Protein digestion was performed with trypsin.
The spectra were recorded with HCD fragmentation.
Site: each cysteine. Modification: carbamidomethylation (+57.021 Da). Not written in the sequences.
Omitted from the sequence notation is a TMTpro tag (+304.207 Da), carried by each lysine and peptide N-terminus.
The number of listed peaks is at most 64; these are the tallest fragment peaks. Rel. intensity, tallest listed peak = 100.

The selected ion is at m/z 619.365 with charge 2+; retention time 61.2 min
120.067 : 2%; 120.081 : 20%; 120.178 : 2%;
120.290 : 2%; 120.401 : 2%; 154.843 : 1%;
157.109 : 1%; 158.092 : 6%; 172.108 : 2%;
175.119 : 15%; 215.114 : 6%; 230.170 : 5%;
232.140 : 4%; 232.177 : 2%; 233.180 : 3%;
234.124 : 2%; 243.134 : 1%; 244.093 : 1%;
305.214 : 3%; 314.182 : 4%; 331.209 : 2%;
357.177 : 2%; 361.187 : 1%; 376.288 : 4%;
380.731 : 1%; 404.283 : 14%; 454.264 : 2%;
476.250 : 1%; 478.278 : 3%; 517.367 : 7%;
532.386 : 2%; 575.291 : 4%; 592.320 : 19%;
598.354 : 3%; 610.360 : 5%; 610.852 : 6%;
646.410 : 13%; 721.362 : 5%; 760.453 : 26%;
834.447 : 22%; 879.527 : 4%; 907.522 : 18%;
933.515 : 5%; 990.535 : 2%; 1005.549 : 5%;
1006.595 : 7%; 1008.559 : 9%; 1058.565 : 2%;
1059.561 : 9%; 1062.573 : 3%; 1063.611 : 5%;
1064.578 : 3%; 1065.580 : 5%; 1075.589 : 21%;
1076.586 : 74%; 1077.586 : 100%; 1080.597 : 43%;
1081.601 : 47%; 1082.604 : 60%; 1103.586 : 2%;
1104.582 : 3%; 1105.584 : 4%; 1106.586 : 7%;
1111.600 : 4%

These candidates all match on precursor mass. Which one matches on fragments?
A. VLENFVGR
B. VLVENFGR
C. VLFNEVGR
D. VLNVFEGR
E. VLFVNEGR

A. Matched b and y ions per candidate: 15 for A, 9 for B, 11 for C, 9 for D and 9 for E.

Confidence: 99%
Matched peaks: 120.081 is Imm-F; 157.109 is y1-H2O; 158.092 is y1-NH3; 175.119 is y1; 215.114 is y2-NH3; 232.140 is y2; 305.214 is cleaved tag; 314.182 is y3-NH3; 331.209 is y3; 357.177 is internal LEN; 361.187 is y6++; 376.288 is a1; 404.283 is b1; 478.278 is y4; 517.367 is b2; 575.291 is y5-NH3; 592.320 is y5; 610.360 is precursor-H2O++; 610.852 is precursor-NH3++; 646.410 is b3; 721.362 is y6; 760.453 is b4; 834.447 is y7; 879.527 is a5; 907.522 is b5; 1006.595 is b6; 1063.611 is b7